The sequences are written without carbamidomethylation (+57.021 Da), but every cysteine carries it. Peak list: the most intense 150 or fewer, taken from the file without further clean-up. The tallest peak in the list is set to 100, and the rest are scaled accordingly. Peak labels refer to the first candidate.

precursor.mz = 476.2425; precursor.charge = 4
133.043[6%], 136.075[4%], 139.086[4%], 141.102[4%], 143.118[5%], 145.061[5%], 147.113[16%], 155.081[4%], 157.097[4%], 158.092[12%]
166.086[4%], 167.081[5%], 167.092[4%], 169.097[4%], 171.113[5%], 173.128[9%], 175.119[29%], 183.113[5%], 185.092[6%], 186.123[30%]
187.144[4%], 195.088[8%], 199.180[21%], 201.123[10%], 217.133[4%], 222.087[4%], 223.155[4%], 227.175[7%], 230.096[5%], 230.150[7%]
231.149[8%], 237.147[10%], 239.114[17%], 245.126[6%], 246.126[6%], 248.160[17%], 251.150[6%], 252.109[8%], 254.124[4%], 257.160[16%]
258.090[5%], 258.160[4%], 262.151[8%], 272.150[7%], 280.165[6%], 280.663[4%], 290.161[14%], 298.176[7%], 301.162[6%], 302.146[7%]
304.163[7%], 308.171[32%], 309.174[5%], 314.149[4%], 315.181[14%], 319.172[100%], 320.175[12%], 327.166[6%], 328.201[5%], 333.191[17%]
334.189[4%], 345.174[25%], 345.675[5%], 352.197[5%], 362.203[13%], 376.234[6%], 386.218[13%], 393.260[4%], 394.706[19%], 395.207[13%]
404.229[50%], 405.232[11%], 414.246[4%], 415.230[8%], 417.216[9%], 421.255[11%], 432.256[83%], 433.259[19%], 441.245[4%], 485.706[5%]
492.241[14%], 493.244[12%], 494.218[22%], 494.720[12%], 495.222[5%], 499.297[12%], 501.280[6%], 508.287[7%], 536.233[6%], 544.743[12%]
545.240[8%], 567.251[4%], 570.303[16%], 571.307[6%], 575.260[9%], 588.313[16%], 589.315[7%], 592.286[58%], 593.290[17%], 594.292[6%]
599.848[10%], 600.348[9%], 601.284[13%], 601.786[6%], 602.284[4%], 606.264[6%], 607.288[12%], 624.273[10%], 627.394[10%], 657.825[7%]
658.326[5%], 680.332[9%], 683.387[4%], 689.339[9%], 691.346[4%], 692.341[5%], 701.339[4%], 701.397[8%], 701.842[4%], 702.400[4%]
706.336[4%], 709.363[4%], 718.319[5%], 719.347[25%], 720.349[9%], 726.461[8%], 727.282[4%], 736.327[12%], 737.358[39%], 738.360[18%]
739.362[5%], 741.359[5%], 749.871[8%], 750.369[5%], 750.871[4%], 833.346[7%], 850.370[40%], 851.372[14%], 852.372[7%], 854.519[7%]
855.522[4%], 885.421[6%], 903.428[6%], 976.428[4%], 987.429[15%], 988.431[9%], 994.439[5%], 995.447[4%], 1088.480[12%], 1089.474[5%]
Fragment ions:
* 147.113 = y1 +K
* 248.160 = y2 +T
* 362.203 = y3 +N
* 607.288 = y5 +NM
* 736.327 = y6 +E
* 850.370 = y7 +N
* 987.429 = y8 +H
* 494.218 = y8(2+)
* 1088.480 = y9 +T
* 544.743 = y9(2+)
* 601.284 = y10(2+) +L
* 657.825 = y11(2+) +L
* 701.339 = y12(2+) +S
* 749.871 = y13(2+) +P
* 257.160 = b3 +AGK
* 404.229 = b4 +F
* 501.280 = b5 +P
* 588.313 = b6 +S
* 701.397 = b7 +L
* 230.150 = y2-H2O
* 345.174 = y3-NH3
* 718.319 = y6-H2O
* 833.346 = y7-NH3
* 485.706 = y8-NH3(2+)
* 536.233 = y9-NH3(2+)
* 692.341 = y12-H2O(2+)
* 741.359 = y13-NH3(2+)
* 386.218 = b4-H2O
* 570.303 = b6-H2O
* 683.387 = b7-H2O
* 376.234 = a4
* 280.165 = int. PSL-H2O
* 298.176 = int. PSL
* 333.191 = int. GKF
* 334.189 = int. LTH-H2O
* 352.197 = int. LTH
* 405.232 = b4 13C
* 494.720 = y8(2+) 13C
* 495.222 = y8(2+) 13C2
* 545.240 = y9(2+) 13C
* 571.307 = b6-H2O 13C
* 589.315 = b6 13C
* 601.786 = y10(2+) 13C
* 602.284 = y10(2+) 13C2
* 658.326 = y11(2+) 13C
* 701.842 = y12(2+) 13C
* 702.400 = b7 13C
* 750.369 = y13(2+) 13C
* 750.871 = y13(2+) 13C2
* 851.372 = y7 13C
* 852.372 = y7 13C2
* 988.431 = y8 13C
* 1089.474 = y9 13C
Best candidate: AGKFPSLLTHNENMNTK
Probability correct: 99%
Runners-up: none found
Modifications: none
Chemical formula: C82H132N24O26S
Theoretical neutral mass: 1900.9465 Da
Precursor error: -3.0 ppm
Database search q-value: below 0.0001
Source protein: Ribosomal protein (rpl10a, A0A8C4GSZ2)
Order not fixed by the main ion series: A1-K3, N13-M14
Likely interfering peptide: ILSGTVQVKPNIR/3 at m/z 475.62, with y1 175.119, b2 227.175, y4 499.297, y5 627.394, y6 726.461, y7 854.519

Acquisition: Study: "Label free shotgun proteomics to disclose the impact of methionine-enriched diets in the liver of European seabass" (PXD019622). Sample from Dicentrarchus labrax. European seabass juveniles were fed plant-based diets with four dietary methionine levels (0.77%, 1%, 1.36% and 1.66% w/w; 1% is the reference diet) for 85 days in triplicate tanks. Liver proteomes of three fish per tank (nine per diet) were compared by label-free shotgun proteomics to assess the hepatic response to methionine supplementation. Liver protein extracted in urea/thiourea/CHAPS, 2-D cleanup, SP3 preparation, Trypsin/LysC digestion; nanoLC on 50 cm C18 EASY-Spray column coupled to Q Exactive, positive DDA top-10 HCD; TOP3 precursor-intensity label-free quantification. Digestion enzyme: trypsin. The peptides were measured on Q Exactive.